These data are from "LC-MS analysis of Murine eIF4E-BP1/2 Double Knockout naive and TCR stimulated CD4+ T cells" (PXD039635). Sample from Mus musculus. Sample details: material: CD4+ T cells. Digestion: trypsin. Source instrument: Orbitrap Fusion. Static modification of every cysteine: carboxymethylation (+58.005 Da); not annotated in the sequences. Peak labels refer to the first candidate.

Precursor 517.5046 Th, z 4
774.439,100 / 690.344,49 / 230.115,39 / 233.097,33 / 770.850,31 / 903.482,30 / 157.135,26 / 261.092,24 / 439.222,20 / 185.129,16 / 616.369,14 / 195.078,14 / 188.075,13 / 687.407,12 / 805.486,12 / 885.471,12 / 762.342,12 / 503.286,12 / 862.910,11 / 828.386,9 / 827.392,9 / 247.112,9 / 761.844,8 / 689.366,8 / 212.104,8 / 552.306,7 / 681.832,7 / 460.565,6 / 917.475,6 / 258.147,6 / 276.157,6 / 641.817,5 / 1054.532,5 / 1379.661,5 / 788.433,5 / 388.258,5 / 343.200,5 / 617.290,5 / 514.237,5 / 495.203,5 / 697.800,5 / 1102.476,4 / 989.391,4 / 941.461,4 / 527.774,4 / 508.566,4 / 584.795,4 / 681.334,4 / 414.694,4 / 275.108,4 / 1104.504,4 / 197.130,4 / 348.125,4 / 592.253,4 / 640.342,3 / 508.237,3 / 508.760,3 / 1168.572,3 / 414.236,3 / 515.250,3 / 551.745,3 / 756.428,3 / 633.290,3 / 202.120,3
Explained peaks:
mz,ion
157.14,int(IA-CO)
185.13,int(IA)
202.12,a2
212.10,b2-H2O
230.12,b2
247.11,int(IC-CO)
258.15,y2-H2O
275.11,int(IC)
276.16,y2
343.20,b3
414.24,b4
439.22,y3
460.57,y11^3
514.24,y12^3
527.77,y8^2
552.31,y4
584.80,y9^2
592.25,int(PNNHE)
641.82,y10^2
681.33,y11-H2O^2
681.83,y11-NH3^2
689.37,y5
690.34,y11^2
761.84,y12-H2O^2
762.34,y12-NH3^2
770.85,y12^2
788.43,y6
827.39,y13^2
862.91,y14^2
917.48,y7
1054.53,y8
1168.57,y9
Peptide call: TQIAICPNNHEVHIYEK (confident, 99%)
Modifications: only the fixed ones; Formula: C90H139N25O29S; Mass error: +0.1 ppm; Bonds covered: 14 of 16; Observed mass: 2065.989 Da